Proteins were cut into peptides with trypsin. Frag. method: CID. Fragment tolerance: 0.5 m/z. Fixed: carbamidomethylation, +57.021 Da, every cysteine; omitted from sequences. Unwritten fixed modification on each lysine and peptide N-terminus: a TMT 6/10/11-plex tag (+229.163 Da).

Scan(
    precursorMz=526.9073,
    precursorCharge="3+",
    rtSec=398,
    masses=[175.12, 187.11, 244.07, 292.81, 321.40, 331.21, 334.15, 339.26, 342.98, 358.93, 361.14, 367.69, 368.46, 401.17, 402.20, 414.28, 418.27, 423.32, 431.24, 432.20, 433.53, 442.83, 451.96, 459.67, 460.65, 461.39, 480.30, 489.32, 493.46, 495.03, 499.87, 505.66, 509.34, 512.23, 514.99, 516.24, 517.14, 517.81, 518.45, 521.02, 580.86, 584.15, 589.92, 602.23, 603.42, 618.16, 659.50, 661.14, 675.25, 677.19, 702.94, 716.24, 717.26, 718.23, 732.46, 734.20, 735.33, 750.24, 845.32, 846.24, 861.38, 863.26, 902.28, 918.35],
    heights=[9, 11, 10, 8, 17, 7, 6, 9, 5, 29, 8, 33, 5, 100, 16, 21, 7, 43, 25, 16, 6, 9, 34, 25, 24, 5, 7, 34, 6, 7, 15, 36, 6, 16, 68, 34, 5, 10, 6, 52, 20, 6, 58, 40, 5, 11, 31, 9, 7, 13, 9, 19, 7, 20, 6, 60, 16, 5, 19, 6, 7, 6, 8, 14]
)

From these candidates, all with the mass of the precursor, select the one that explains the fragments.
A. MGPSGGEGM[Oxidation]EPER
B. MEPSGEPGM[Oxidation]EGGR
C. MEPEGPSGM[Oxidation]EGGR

Candidate A, MGPSGGEGM[Oxidation]EPER. In terms of matched b and y ions, the counts are 19 for A, 3 for B and 6 for C.

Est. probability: 99%
Peak labels:
175.12,y1
339.26,y5^2
361.14,b1
367.69,y6^2
401.17,y3
402.20,y3 13C
414.28,b7-H2O^2
418.27,b2
423.32,b7^2
442.83,b8-H2O^2
451.96,b8^2
480.30,y9-H2O^2
489.32,y9^2
512.23,y4-H2O
516.24,b9-H2O^2
521.02,p-H2O^3
580.86,b10-H2O^2
584.15,b4-H2O
589.92,b10^2
602.23,b4
603.42,b4 13C
677.19,y5
702.94,b12^2
716.24,b6
734.20,y6
735.33,y6 13C
845.32,b7
863.26,y7
902.28,b8 or y8-H2O